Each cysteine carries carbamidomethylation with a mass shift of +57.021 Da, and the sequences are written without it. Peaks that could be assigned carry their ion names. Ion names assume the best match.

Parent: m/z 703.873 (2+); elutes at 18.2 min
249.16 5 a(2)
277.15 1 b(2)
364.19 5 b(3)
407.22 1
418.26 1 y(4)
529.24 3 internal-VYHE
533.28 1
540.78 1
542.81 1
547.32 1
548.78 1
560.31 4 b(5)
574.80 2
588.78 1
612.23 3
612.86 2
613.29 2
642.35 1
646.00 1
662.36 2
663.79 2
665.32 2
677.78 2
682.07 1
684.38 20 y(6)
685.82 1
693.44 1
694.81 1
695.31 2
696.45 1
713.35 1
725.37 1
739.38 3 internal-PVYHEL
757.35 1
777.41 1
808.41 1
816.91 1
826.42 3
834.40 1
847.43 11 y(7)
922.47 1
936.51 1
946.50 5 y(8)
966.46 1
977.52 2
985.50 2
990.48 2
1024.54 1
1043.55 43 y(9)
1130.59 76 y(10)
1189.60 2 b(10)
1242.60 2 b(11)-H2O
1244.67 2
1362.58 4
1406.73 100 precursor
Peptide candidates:
1) YISPVYHELSAK (0.99)
Mods: none | Chemical formula: C66H99N15O19 | Theoretical neutral mass: 1405.7242 Da | Measured neutral mass: 1405.731 Da | Residues the ladder does not order: Y1-I2, H7-E8, L9-S10, A11-K12

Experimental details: Species: Phytophthora nicotianae. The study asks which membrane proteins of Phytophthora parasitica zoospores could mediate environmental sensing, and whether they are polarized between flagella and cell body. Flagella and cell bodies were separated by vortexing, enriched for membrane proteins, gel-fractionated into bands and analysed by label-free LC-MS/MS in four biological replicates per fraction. Recorded for this sample: material: zoospore flagella membrane fraction; time: zoospore stage; medium: V8 liquid medium, then 2% water agar for 7 days, zoospores released in water; extract: membrane-enriched (Mem-PER), SDS-PAGE gel band in-gel tryptic digest. The digestion used trypsin. Data acquired on timsTOF Pro.